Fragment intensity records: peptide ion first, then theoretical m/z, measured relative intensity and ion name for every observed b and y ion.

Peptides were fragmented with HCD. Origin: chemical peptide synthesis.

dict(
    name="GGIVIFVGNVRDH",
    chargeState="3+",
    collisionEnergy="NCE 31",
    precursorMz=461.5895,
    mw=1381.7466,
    Mz=np.array([697.34,472.24,228.13,796.41,943.47,398.71,528.78,327.20,349.17,156.08,640.32,578.32,427.20,526.27,271.10,320.66,115.05,440.29,1056.56]),
    i=np.array([1000,573,562,557,362,331,228,172,163,151,115,88,68,58,31,29,21,18,17]),
    ann=["y6","y8^2","b3","y7","y8","y7^2","y9^2","b4","y6^2","y1","y5","y10^2","y3","y4","y2","y5^2","b2","b5","y9"]
)

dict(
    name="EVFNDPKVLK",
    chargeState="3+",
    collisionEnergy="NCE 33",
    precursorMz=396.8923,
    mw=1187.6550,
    Mz=np.array([584.41,292.71,147.11,359.27,260.20,487.36,699.44,813.48,480.78,407.25,229.12,350.22,244.18]),
    i=np.array([1000,841,767,345,285,256,205,159,139,136,59,46,12]),
    ann=["y5","y5^2","y1","y3","y2","y4","y6","y7","y8^2","y7^2","b2","y6^2","y4^2"]
)

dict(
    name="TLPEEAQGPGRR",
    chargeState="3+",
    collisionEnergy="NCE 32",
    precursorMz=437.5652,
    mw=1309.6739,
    Mz=np.array([548.78,500.25,435.73,215.14,371.21,175.12,826.39,542.32,335.69,485.29,670.37,271.66,605.32,923.45]),
    i=np.array([1000,257,200,75,67,52,14,12,9,7,6,5,5,5]),
    ann=["y10^2","y9^2","y8^2","b2","y7^2","y1","b8","y5","y6^2","y4","y6","y5^2","y11^2","b9"]
)

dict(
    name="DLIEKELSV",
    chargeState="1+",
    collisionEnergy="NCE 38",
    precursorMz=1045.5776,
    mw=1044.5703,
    Mz=np.array([229.12,342.20,728.38,471.24,575.34,205.12,841.47,599.34]),
    i=np.array([1000,358,335,126,77,60,30,18]),
    ann=["b2","b3","b6","b4","y5","y2","b7","b5"]
)

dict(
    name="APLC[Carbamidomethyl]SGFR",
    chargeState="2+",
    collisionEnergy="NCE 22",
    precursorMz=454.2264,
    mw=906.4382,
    Mz=np.array([418.71,739.36,626.27,169.10,466.24,370.18,282.18,442.21,836.41,379.21,175.12]),
    i=np.array([1000,271,257,157,124,96,55,39,33,28,23]),
    ann=["y7^2","y6","y5","b2","y4","y6^2","b3","b4","y7","y3","y1"]
)

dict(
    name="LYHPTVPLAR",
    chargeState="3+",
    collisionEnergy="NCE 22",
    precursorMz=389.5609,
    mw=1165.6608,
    Mz=np.array([228.65,456.29,612.31,359.24,414.21,711.38,246.16,306.66,753.46,527.30,377.23,175.12,445.76,555.36,356.19,404.72,656.41,278.18,277.15,511.27]),
    i=np.array([1000,989,239,201,186,159,108,96,75,64,32,31,27,20,16,9,8,8,6,6]),
    ann=["y4^2","y4","b5","y3","b3","b6","y2","b5^2","y7","y9^2","y7^2","y1","y8^2","y5","b6^2","b7^2","y6","y5^2","b2","b4"]
)

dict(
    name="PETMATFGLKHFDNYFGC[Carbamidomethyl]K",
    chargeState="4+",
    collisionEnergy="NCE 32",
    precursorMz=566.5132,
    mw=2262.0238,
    Mz=np.array([511.23,364.16,743.35,227.10,328.15,816.89,530.23,307.14,674.30,788.34,902.93,147.11,867.41,1050.43,631.28,459.19,594.25,1187.49,492.57,658.30,795.37,738.35,544.93,530.59,256.12,714.84,454.23,602.29,968.45,607.31,337.65,495.90,538.78,778.34,645.97]),
    i=np.array([1000,806,581,490,487,421,361,324,289,280,266,253,228,222,215,212,210,195,178,167,140,104,101,89,78,76,65,63,60,55,55,47,43,34,27]),
    ann=["y4","y3","y12^2","b2","b3","y13^2","b5","y2","y5","y6","y15^2","y1","y14^2","y8","b6","b4","y9^2","y9","b13^3","y10^2","b14^2","b13^2","y13^3","b14^3","y4^2","y11^2","b12^3","y15^3","y16^2","b11^2","y5^2","y12^3","b10^2","b7","y16^3"]
)

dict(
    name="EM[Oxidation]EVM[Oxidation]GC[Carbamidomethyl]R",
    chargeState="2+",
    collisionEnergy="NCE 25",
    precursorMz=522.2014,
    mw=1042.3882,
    Mz=np.array([539.21,392.17,767.32,638.27,277.09,175.12,319.64,457.68,335.15,406.13,505.20,384.16,270.11,652.23]),
    i=np.array([1000,759,512,353,106,99,68,59,48,42,34,28,26,12]),
    ann=["y4","y3","y6","y5","b2","y1","y5^2","y7^2","y2","b3","b4","y6^2","y4^2","b5"]
)

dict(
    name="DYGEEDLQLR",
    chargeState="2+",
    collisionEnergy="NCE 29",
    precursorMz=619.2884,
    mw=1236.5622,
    Mz=np.array([959.48,773.42,279.10,644.37,529.35,902.46,336.12,416.26,288.20,175.12,465.16,561.77,594.20,709.23,822.32,950.37]),
    i=np.array([1000,393,208,206,148,144,124,93,77,64,35,20,14,9,8,3]),
    ann=["y8","y6","b2","y5","y4","y7","b3","y3","y2","y1","b4","y9^2","b5","b6","b7","b8"]
)

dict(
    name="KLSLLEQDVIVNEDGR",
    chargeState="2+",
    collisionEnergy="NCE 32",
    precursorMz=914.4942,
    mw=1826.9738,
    Mz=np.array([232.14,1273.60,1144.56,1386.69,901.47,1586.80,1016.50,802.41,590.25,689.32,555.39,347.17,1499.77,927.51,442.30,242.19,684.43,329.22,1026.58,1699.89,1139.67,476.21,175.12,812.49,1596.85,1481.82,850.45,1352.78]),
    i=np.array([1000,996,594,584,504,494,490,437,435,434,237,230,221,195,193,177,165,152,140,136,119,91,88,74,65,37,34,25]),
    ann=["y2","y11","y10","y12","y8","y14","y9","y7","y5","y6","b5","y3","y13","b8","b4","b2","b6","b3","b9","y15","b10","y4","y1","b7","b14","b13","y15^2","b12"]
)